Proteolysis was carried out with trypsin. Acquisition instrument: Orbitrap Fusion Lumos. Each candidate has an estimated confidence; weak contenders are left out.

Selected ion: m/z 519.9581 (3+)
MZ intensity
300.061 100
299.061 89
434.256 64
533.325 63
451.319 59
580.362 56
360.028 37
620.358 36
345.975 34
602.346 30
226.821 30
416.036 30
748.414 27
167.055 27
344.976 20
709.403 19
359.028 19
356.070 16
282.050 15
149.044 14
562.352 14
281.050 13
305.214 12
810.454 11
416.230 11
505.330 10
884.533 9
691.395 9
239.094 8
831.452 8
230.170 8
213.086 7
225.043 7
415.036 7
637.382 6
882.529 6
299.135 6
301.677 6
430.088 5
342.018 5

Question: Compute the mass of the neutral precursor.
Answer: 1556.852 Da; that is (m/z − 1.00728) times 3.

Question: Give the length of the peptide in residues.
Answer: A total of 8 residues.

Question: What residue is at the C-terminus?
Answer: K, that is, lysine.

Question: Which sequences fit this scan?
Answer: (+304.21)-EVSQTEEK(+304.21)
Match confidence: 0.99

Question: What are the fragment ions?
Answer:
451.32: y1 +K(+304.21)
580.36: y2 +E
709.40: y3 +E
810.45: y4 +T
434.26: b1 +(+304.21)-E
533.33: b2 +V
620.36: b3 +S
748.41: b4 +Q
562.35: y2-H2O
691.40: y3-H2O
602.35: b3-H2O
831.45: b5-H2O
505.33: a2
305.21: whole tag

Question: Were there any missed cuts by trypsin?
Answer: No missed sites.

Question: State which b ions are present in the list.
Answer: b1, b2, b3 and b4.

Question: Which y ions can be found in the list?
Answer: y1, y2, y3 and y4.

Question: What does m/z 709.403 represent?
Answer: At m/z 709.403: y3, corresponding to the last 3 residues (EEK), charge 1+.